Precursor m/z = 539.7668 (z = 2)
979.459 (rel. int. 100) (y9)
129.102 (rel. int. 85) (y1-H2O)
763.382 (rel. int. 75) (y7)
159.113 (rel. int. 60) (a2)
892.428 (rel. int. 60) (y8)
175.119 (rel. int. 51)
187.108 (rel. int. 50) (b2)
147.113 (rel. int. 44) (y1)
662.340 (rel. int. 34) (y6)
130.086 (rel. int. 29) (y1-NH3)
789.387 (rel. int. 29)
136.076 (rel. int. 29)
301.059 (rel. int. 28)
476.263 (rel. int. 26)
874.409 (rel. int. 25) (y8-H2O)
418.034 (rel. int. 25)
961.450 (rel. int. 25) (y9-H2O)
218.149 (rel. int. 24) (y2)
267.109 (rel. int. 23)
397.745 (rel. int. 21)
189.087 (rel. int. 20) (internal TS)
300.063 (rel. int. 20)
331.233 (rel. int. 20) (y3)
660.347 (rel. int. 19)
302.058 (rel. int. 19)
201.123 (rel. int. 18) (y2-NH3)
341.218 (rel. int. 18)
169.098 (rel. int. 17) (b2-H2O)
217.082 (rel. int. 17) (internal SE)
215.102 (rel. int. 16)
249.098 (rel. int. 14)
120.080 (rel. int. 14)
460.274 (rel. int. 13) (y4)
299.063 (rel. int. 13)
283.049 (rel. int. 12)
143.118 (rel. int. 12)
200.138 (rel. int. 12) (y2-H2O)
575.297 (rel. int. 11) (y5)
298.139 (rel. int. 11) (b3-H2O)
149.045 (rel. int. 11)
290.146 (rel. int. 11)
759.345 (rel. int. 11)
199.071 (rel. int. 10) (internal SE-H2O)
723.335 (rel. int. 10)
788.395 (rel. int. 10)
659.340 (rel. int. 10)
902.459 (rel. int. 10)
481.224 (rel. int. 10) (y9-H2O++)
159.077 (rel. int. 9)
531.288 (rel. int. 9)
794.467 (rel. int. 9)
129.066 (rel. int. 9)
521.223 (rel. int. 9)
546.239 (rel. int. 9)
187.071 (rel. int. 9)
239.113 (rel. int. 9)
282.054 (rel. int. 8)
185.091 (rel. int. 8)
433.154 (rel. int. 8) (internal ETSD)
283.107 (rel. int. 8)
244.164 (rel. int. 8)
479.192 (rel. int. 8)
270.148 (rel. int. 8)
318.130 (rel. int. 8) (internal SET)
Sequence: VSETSDELAK (99%)
Modified residues: none | Monoisotopic mass: 1077.5190 Da | Precursor mass error: +0.1 ppm | Share of listed intensity explained: 58% | Bonds covered: 9 of 9 | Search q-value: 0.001

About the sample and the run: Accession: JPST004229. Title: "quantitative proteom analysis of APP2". The sample derives from Arabidopsis thaliana. Proteolysis: trypsin. The fragmentation method was HCD, and the measurements were made on Orbitrap Exploris 480.